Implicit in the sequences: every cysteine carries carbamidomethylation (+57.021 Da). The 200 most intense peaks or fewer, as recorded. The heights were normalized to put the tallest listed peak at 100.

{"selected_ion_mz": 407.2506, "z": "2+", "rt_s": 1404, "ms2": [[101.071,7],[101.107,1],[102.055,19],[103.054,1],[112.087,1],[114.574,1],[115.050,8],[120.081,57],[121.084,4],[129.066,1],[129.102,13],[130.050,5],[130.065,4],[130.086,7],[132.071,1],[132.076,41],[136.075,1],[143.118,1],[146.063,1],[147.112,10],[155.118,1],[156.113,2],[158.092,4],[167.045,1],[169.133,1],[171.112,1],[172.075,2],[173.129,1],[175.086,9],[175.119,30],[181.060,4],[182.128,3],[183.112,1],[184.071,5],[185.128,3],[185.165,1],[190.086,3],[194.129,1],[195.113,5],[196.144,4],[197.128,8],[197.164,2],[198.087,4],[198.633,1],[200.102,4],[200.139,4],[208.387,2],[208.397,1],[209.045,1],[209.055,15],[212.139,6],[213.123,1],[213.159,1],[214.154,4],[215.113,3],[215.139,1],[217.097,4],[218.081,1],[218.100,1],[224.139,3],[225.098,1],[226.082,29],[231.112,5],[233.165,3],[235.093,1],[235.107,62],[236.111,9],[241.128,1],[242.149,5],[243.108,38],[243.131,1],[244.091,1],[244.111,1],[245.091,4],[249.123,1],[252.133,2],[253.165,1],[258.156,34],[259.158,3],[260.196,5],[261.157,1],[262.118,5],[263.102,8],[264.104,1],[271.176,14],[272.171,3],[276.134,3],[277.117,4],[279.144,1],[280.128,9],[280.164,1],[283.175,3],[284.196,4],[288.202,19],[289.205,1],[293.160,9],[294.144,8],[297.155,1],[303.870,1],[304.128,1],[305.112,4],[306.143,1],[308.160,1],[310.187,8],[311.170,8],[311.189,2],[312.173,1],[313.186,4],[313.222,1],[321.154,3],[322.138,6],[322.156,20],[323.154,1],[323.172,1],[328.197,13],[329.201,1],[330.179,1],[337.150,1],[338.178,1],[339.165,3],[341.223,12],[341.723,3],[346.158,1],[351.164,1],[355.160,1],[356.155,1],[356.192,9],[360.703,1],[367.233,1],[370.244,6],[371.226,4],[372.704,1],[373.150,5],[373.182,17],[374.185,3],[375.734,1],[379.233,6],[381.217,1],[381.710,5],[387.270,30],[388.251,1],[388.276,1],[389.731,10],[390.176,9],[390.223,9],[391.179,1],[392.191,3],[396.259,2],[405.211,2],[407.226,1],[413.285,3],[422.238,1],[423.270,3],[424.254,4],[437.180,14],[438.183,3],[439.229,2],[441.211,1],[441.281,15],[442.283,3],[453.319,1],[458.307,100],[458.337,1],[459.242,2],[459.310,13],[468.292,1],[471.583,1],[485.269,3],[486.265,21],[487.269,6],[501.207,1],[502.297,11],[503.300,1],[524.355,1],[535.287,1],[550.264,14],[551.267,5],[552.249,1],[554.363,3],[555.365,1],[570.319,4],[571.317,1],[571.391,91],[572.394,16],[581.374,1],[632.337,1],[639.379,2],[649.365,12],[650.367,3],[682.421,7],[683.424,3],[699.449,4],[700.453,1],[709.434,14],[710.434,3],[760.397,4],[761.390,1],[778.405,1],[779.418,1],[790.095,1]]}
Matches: {"NQLAVLR": 0.99}
Bonds covered: 6 of 6
Protein match: Charged multivesicular body protein 3 (CHMP3, Q9Y3E7)
Protein positions: 93-99
Organism: Homo sapiens
Precursor neutral mass: 812.487 Da
Residues the ladder does not order: none
Peak labels:
m/z 101.071: Imm-Q
m/z 112.087: Imm-R-17
m/z 158.092: y1-17
m/z 175.119: y1
m/z 215.113: a2
m/z 225.098: b2-18
m/z 226.082: b2-17
m/z 243.108: b2
m/z 244.111: b2 M+1
m/z 271.176: y2-17
m/z 284.196: internal LAV
m/z 288.202: y2
m/z 289.205: y2 M+1
m/z 313.186: internal QLA
m/z 328.197: a3
m/z 329.201: a3 M+1
m/z 338.178: b3-18
m/z 339.165: b3-17
m/z 356.192: b3
m/z 370.244: y3-17
m/z 387.270: y3
m/z 388.276: y3 M+1
m/z 441.281: y4-17
m/z 442.283: y4-17 M+1
m/z 458.307: y4
m/z 459.310: y4 M+1
m/z 554.363: y5-17
m/z 555.365: y5-17 M+1
m/z 571.391: y5
m/z 572.394: y5 M+1
m/z 639.379: b6
m/z 682.421: y6-17
m/z 683.424: y6-17 M+1
m/z 699.449: y6
m/z 700.453: y6 M+1

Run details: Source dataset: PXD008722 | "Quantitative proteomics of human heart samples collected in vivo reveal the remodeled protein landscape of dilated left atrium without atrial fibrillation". This sample is of Homo sapiens origin. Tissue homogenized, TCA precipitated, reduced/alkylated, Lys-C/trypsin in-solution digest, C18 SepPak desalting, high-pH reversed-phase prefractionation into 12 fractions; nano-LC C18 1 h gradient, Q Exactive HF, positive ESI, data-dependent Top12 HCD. Conditions of this sample: material: right atrium biopsy; clinical group: mitral valve regurgitation; fraction: 11. Proteins were proteolysed with trypsin. Note that fragmentation was by HCD.